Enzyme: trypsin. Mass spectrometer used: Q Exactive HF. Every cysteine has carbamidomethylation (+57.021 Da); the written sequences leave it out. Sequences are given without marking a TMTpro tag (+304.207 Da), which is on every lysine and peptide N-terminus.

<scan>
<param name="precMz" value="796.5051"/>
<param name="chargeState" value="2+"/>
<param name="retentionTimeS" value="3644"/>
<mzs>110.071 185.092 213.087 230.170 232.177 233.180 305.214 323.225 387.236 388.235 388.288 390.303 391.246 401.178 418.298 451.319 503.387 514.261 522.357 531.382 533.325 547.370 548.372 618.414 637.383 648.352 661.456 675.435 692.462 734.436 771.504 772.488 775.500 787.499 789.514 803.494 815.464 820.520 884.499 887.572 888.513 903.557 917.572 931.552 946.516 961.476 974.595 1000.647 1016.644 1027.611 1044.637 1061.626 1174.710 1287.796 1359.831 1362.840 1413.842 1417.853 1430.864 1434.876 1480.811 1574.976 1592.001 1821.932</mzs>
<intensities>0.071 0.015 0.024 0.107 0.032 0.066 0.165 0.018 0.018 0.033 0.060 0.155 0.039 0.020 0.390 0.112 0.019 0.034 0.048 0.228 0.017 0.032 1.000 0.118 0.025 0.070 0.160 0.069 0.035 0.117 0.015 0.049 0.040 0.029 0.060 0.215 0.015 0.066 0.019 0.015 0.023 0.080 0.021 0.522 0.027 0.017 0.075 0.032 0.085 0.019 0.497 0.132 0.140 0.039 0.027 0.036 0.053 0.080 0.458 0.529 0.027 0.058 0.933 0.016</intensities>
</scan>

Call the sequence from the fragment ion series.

From precursor m/z 796.5051 and charge 2+, the neutral mass comes to 1590.996 Da.

Reading the y ions from the C-terminus, with water plus a proton (19.018) as the start:
y1 451.319: +432.301 = K(+304.21)
y2 548.372: +97.053 = P
y3 661.456: +113.084 = L/I
y4 789.514: +128.058 = Q
y5 917.572: +128.058 = Q
y6 974.595: +57.023 = G
y7 1061.626: +87.031 = S
y8 1174.710: +113.084 = L/I
Difference between MH+ and the last y ion: 417.29 = L/I with the terminal +304.21

b fragments, read from the N-terminus, starting with one proton (1.007):
b1 418.298: +417.291 = L/I with the terminal +304.21
b2 531.382: +113.084 = L/I
b3 618.414: +87.032 = S
b4 675.435: +57.021 = G
b5 803.494: +128.059 = Q
b6 931.552: +128.058 = Q
b7 1044.637: +113.085 = L/I
Going from the last b ion to the whole peptide (MH+ minus water): 529.36 = possibly K(+304.21) + P

The match is the peptide IISGQQLPK. Its calculated mass is 1590.995 Da. Note that the steps do not separate L from I.

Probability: 0.99
Peak labels: 451.319 is y1; 548.372 is y2; 661.456 is y3; 789.514 is y4; 917.572 is y5; 974.595 is y6; 1061.626 is y7; 1174.710 is y8; 418.298 is b1; 531.382 is b2; 618.414 is b3; 675.435 is b4; 803.494 is b5; 931.552 is b6; 1044.637 is b7; 771.504 is y4-18; 772.488 is y4-17; 1027.611 is b7-17; 390.303 is a1; 503.387 is a2; 775.500 is a5; 903.557 is a6; 1016.644 is a7; 787.499 is precursor-18^2; 1592.001 is precursor; 401.178 is int SGQQ; 305.214 is whole tag